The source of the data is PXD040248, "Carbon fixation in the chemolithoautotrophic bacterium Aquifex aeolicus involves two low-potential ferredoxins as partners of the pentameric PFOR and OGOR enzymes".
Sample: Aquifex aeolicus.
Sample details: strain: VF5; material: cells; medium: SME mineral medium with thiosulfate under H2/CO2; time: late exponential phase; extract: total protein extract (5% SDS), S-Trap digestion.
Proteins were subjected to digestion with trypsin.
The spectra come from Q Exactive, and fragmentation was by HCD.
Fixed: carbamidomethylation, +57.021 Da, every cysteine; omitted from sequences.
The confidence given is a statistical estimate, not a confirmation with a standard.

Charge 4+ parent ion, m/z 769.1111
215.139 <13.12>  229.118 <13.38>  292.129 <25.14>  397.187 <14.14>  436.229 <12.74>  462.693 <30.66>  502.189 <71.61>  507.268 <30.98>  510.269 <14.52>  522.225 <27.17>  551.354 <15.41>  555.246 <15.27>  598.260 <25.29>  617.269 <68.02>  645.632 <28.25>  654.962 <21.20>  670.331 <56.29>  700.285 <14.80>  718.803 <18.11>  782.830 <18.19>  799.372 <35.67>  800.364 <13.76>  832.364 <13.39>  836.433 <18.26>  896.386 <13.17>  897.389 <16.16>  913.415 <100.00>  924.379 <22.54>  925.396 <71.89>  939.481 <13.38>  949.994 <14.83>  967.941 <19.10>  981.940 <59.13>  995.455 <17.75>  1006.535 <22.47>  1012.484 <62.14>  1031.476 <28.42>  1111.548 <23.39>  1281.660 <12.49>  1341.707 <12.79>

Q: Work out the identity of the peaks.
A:
y3 +NFR	436.229
y4 +A	507.268
y5 +Y	670.331
y6 +E	799.372
y7 +N	913.415
y8 +V	1012.484
y9 +V	1111.548
y11 +GL	1281.660
b4	502.189
b6 +PT	700.285
b8 +HS	924.379
b8++	462.693
b12++	718.803
b13++ +Q	782.830
b13+++	522.225
b14++ +V	832.364
b14+++	555.246
b15+++ +E	598.260
b16++ +G	925.396
b16+++	617.269
b17++ +L	981.940
b17+++	654.962
b18++ +V	1031.476
y7-NH3	896.386
y8-NH3	995.455
internal VE	229.118

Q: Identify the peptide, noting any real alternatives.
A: RDDDPTHSPMFHQVEGLVVNEYANFR
Probability: 99%
Lower-ranked matches: nothing close